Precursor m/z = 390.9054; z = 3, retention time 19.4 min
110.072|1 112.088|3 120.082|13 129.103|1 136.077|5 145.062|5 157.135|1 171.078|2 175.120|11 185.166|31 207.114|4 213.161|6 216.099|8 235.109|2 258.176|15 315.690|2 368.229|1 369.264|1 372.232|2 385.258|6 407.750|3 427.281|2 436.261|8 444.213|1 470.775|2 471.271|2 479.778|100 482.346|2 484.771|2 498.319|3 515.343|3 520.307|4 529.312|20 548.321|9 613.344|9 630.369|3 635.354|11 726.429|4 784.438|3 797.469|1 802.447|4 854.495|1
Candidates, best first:
1. LVSGALDALRR (confidence 99%)
Monoisotopic mass: 1169.6881 Da
Bonds covered: 8 of 10
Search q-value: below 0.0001
Protein: 6,7-dimethyl-8-ribityllumazine synthase (ribH, A0A8S0WZ77)
Position in protein: 30-40
Species: Acididesulfobacillus acetoxydans
Observed mass: 1169.694 Da
Order taken from the database: A8-R10
Matched peaks:
  175.12 y1 +R
  515.34 y4 +ALR
  258.18 y4(2+)
  630.37 y5 +D
  315.69 y5(2+)
  372.23 y6(2+) +L
  407.75 y7(2+) +A
  436.26 y8(2+) +G
  479.78 y9(2+) +S
  529.31 y10(2+) +V
  213.16 b2 +LV
  427.28 y3-NH3
  498.32 y4-NH3
  613.34 y5-NH3
  726.43 y6-NH3
  797.47 y7-NH3
  854.50 y8-NH3
  470.78 y9-H2O(2+)
  520.31 y10-H2O(2+)
  185.17 a2
  145.06 int SG
  216.10 int SGA
  112.09 immonium R-NH3

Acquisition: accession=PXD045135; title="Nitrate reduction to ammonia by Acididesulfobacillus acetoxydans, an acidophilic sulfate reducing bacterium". The sample was prepared from Acididesulfobacillus acetoxydans. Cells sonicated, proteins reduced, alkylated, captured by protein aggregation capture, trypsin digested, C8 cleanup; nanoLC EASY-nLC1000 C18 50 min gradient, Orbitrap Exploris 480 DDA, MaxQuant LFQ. Proteins were cut into peptides with trypsin. The peptide ions were fragmented by HCD; the mass spectrometer was Orbitrap Exploris 480.